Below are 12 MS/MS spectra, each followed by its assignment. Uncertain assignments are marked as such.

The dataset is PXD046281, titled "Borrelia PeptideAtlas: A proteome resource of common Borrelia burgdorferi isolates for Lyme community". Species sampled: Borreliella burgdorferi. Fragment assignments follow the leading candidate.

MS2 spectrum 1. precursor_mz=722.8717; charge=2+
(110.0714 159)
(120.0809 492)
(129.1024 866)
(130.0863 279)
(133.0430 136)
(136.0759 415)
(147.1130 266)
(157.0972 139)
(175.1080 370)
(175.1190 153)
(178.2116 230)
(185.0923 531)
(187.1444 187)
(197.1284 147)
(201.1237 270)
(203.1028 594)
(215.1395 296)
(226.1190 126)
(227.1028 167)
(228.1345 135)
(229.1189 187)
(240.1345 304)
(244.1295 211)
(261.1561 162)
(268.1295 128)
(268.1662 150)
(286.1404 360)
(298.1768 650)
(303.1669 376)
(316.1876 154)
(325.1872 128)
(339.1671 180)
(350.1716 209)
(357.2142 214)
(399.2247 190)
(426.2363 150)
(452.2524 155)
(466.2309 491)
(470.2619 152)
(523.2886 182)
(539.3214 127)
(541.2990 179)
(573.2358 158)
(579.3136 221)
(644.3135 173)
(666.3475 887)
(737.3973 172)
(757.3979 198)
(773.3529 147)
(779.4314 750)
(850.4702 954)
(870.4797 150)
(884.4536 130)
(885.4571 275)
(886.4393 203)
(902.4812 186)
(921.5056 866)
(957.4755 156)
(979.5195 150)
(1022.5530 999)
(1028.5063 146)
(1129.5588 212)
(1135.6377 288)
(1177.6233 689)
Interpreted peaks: none
Plausible peptides: none found

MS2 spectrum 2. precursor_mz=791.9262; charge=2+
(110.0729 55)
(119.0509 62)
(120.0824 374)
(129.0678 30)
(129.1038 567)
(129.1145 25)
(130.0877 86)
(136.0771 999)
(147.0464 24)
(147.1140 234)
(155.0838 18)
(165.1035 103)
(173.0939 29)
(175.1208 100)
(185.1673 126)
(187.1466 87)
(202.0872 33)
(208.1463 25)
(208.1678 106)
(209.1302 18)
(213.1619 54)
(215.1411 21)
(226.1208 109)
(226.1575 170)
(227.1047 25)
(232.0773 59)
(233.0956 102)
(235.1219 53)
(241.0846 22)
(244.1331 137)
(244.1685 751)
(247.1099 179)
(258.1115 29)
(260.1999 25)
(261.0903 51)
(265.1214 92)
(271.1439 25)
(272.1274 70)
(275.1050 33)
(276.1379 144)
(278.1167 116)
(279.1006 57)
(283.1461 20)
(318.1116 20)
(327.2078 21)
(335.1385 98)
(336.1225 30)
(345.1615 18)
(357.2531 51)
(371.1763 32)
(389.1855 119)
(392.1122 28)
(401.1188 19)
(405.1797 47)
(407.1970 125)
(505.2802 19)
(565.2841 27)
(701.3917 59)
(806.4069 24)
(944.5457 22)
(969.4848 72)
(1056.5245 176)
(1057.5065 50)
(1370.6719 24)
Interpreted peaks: none
Plausible peptides: no confident match

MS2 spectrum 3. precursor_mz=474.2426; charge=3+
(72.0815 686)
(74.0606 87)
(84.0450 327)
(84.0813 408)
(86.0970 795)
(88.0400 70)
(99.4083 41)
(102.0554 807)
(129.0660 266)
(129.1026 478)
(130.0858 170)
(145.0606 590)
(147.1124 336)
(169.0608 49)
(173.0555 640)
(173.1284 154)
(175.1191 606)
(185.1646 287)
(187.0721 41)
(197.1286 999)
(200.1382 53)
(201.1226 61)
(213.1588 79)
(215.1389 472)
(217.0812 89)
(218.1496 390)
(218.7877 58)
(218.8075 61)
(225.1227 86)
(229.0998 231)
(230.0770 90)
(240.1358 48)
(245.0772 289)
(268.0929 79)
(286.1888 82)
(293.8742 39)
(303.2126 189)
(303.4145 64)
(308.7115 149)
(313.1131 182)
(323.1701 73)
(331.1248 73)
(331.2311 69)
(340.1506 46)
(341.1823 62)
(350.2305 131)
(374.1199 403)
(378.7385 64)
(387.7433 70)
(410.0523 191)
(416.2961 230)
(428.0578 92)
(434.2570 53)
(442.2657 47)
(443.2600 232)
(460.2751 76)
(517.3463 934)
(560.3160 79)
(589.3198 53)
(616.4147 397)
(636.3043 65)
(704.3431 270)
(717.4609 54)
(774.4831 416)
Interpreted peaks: none
Plausible peptides: no peptide assigned

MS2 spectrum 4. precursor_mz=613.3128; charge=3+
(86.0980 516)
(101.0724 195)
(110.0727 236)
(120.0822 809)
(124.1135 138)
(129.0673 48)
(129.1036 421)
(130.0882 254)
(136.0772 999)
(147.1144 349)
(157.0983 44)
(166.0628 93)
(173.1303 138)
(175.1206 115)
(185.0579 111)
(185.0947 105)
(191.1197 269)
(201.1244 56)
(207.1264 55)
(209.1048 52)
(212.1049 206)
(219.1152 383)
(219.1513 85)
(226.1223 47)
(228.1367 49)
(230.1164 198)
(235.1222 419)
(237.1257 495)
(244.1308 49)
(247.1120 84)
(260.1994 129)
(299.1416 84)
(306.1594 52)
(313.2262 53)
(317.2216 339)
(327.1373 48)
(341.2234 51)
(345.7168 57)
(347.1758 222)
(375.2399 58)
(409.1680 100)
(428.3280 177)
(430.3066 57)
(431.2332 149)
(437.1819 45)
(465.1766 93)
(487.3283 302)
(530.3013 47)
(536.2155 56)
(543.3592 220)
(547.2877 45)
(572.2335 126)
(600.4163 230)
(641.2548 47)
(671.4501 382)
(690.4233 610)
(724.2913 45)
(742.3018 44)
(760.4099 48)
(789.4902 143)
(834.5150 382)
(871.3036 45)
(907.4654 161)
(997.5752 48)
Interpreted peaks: none
Plausible peptides: no peptide assigned

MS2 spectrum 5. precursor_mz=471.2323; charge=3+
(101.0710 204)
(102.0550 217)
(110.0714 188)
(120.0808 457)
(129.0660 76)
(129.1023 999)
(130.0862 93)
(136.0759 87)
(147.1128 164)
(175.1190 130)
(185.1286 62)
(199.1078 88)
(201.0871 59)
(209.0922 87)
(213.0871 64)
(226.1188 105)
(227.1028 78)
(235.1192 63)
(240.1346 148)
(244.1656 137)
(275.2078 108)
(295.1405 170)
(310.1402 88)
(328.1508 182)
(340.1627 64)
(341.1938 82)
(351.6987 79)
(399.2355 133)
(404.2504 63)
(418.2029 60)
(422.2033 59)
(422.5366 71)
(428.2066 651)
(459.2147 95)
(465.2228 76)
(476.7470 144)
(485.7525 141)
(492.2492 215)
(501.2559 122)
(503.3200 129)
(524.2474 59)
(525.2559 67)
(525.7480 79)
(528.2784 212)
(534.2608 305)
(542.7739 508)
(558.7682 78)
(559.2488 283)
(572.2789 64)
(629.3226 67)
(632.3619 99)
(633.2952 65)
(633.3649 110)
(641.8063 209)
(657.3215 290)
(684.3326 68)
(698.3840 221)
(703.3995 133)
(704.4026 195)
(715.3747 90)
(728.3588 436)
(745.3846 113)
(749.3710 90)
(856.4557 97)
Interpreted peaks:
y(1): 147.1128
y(5): 684.3326
y(1)-H2O: 129.1023
y(1)-NH3: 130.0862
y(6)-H3PO4: 715.3747
a(1): 102.0550
precursor-NH3^3: 465.2228
imm Q: 101.0710
Plausible peptides: {"[Acetyl]-SQLINEKIDT[Phospho]K isolated at M+1": "55%", "[Acetyl]-SQ[Deamidated]LINEKIDT[Phospho]K": "20%", "[Acetyl]-SQLIN[Deamidated]EKIDT[Phospho]K": "10%"}

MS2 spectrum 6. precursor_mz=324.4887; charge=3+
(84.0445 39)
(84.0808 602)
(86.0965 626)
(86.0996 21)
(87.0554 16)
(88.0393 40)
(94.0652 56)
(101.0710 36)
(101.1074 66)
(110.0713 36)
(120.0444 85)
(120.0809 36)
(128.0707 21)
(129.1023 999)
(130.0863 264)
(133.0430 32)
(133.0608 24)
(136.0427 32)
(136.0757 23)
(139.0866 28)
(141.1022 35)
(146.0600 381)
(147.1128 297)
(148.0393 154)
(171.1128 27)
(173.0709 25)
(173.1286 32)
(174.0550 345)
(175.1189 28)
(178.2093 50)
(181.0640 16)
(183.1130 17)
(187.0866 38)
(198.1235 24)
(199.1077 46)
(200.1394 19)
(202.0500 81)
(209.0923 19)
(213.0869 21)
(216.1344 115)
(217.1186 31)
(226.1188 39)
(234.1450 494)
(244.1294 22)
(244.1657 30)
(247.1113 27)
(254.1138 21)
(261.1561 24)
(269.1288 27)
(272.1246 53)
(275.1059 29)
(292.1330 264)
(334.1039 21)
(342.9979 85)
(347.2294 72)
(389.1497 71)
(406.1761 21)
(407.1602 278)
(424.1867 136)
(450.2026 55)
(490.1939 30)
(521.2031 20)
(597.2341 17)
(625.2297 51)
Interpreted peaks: none
Plausible peptides: unidentified

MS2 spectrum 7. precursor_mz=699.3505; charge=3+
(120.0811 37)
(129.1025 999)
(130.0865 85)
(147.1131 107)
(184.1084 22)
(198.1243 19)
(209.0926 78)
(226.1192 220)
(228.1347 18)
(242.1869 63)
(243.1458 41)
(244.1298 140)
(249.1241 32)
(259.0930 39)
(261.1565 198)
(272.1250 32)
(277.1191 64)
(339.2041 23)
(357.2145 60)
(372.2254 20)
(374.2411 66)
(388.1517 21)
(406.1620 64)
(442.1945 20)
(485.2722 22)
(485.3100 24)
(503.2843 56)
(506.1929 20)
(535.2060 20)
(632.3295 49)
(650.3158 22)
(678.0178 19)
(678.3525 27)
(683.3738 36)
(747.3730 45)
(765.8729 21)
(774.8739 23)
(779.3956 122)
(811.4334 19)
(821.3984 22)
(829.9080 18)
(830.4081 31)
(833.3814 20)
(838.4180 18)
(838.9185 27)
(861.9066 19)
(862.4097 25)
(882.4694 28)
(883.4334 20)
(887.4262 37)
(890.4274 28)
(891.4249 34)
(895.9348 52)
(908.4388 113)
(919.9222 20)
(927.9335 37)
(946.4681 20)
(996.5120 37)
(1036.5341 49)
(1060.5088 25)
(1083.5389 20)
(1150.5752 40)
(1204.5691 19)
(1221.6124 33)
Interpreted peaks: none
Plausible peptides: unassigned

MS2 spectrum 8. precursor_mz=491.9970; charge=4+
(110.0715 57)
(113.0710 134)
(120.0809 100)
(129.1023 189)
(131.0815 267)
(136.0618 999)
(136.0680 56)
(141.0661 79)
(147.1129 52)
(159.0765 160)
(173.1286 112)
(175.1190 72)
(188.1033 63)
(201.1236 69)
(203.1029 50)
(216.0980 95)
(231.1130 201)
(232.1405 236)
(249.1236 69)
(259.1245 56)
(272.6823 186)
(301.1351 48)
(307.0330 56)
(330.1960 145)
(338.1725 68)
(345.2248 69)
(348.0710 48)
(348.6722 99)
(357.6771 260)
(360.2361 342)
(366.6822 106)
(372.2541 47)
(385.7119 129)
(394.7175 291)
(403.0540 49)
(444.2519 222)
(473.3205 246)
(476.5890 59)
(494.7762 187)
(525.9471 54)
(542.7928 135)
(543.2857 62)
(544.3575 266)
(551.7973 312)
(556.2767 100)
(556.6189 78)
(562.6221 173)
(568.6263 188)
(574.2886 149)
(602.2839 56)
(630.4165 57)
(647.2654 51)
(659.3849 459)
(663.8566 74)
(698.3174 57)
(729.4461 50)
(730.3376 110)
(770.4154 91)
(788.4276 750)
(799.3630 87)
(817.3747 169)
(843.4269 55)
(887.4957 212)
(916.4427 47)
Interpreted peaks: none
Plausible peptides: no reliable match

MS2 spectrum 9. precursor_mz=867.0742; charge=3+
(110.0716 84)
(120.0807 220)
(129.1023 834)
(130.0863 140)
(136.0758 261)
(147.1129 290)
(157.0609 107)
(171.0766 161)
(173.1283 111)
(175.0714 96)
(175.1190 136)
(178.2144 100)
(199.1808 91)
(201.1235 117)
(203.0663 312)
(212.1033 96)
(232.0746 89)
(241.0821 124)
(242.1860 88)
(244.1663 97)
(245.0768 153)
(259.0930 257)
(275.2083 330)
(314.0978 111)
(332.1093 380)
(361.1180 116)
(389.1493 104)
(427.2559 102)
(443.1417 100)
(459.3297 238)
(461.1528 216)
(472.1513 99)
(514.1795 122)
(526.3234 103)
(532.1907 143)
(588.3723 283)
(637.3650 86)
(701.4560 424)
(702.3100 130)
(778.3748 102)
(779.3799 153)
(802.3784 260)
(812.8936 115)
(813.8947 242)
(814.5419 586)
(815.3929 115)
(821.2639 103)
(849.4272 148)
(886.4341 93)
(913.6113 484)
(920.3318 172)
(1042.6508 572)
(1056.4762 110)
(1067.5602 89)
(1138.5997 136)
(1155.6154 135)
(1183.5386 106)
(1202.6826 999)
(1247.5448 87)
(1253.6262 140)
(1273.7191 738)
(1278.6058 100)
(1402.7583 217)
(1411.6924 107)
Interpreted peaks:
y(1): 147.1129
y(2): 275.2083
y(4): 459.3297
y(5): 588.3723
y(6): 701.4560
y(7): 814.5419
y(8): 913.6113
y(9): 1042.6508
y(10): 1202.6826
y(11): 1273.7191
y(11)^2: 637.3650
y(12): 1402.7583
y(1)-H2O: 129.1023
y(1)-NH3: 130.0863
AC[Carbamidomethyl] internal: 232.0746
EE-H2O internal: 241.0821
LK internal: 242.1860
EE internal: 259.0930
EAC[Carbamidomethyl] internal: 361.1180
C[Carbamidomethyl]EV internal: 389.1493
IIEA internal: 427.2559
imm F: 120.0807
Plausible peptides: {"GGFAPN[Deamidated]LKS[Phospho]NEEAC[Carbamidomethyl]EVIIEAIKK isolated at M+1": "35%", "GGFAPN[Deamidated]LKS[Phospho]N[Deamidated]EEAC[Carbamidomethyl]EVIIEAIKK": "25%", "GGFAPNLKS[Phospho]N[Deamidated]EEAC[Carbamidomethyl]EVIIEAIKK isolated at M+1": "25%"}

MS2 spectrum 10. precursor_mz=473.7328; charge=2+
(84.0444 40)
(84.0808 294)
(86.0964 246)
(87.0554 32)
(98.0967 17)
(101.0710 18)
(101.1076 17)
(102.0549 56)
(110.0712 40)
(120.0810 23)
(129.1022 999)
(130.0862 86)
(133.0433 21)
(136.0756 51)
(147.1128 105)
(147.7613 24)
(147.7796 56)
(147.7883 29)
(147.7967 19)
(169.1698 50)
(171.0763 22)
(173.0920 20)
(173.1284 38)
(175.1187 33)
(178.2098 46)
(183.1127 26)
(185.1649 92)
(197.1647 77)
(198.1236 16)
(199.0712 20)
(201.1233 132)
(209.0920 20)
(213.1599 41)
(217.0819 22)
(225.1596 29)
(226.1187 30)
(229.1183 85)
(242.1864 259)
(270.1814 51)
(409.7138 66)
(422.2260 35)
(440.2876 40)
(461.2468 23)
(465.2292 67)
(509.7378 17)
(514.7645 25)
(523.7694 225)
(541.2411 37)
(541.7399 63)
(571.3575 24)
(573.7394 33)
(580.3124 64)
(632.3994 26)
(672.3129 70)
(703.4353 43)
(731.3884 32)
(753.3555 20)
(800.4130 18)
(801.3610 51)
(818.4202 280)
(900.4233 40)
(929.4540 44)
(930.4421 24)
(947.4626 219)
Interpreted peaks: none
Plausible peptides: unassigned

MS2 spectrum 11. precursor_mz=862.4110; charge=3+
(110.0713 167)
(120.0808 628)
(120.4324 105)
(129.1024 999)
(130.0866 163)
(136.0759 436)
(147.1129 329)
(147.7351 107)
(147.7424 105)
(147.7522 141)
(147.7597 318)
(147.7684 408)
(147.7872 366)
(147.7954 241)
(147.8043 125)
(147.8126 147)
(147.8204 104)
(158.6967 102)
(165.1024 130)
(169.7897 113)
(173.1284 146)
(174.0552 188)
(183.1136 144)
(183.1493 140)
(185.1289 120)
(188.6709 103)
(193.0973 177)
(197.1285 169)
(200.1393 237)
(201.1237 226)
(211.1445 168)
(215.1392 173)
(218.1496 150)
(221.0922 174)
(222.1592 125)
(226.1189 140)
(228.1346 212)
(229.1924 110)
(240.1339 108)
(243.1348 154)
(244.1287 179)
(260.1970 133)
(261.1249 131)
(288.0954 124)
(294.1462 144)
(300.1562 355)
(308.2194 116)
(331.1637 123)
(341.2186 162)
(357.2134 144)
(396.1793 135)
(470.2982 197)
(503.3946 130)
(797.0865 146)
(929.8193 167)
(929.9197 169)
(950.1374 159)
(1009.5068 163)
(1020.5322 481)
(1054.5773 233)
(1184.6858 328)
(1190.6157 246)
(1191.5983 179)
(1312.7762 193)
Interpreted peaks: none
Plausible peptides: not identified

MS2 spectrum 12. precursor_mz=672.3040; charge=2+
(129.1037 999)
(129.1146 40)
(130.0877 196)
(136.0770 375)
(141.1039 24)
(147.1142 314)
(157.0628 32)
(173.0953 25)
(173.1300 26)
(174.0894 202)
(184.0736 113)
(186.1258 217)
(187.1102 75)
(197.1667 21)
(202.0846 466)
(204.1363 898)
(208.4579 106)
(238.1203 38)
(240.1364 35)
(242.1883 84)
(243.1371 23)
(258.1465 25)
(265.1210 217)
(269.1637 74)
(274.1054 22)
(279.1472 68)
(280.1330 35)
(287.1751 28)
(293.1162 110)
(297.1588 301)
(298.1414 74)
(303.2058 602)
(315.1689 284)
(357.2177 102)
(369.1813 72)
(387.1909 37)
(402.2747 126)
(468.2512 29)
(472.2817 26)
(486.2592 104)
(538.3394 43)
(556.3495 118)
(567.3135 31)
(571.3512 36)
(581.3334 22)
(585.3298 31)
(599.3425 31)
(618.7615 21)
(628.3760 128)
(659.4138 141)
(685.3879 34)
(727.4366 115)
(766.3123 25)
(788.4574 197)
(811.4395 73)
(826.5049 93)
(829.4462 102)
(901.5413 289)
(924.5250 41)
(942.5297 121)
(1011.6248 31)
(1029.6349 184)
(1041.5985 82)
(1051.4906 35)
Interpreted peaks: none
Plausible peptides: no peptide assigned